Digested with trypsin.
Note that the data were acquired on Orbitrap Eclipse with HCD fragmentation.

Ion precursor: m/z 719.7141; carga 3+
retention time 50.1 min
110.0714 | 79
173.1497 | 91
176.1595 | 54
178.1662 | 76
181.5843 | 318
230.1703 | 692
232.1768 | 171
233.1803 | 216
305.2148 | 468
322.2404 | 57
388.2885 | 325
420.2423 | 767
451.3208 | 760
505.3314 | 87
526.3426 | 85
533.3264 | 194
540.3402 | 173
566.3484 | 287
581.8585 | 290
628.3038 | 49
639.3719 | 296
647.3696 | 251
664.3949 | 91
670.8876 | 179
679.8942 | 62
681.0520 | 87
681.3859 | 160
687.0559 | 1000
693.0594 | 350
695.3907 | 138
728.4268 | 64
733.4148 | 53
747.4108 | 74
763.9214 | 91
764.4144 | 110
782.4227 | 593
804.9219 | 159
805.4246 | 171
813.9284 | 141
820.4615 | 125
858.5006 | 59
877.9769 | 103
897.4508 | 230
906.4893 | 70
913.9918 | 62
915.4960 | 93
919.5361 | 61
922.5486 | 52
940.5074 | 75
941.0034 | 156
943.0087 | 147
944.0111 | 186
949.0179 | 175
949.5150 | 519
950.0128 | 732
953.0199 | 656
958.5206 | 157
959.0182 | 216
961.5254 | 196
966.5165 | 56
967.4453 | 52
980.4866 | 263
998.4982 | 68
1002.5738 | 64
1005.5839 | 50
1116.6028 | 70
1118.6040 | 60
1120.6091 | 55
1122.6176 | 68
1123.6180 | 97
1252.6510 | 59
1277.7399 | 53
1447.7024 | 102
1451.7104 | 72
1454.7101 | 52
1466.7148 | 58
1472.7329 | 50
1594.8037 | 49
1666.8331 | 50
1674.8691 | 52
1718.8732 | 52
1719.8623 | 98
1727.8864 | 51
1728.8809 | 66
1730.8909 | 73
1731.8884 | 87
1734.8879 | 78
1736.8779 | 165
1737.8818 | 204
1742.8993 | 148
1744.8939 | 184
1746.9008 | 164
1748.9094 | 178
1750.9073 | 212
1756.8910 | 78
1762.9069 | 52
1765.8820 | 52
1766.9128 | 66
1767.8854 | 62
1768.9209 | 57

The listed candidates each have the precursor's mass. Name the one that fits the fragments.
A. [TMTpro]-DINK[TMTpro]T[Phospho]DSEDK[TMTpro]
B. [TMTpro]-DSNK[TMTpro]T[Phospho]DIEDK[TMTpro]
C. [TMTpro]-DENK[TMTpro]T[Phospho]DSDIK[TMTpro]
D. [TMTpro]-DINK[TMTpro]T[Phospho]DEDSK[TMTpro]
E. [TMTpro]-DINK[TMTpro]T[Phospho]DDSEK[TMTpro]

[TMTpro]-DINK[TMTpro]T[Phospho]DSEDK[TMTpro], labeled A. Ion types: b and y; matched: 10 for A, 5 for B, 4 for C, 8 for D and 8 for E.

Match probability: 99%
What each peak is: {"whole tag": 305.2148, "b1": 420.2423, "y1": 451.3208, "a2": 505.3314, "b2": 533.3264, "b4++": 540.3402, "y2": 566.3484, "b5-H3PO4++": 581.8585, "b6-H3PO4++": 639.3719, "b3": 647.3696, "prec-H3PO4+++": 687.0559, "y3": 695.3907, "b8-H3PO4++": 747.4108, "y8-H3PO4++": 763.9214, "y4-H2O": 764.4144, "y4": 782.4227, "b9-H3PO4++": 804.9219, "b9-H3PO4++ 13C": 805.4246, "y9-H3PO4++": 820.4615, "y5": 897.4508, "y6-H3PO4": 980.4866, "b6-H3PO4": 1277.7399, "y9": 1737.8818}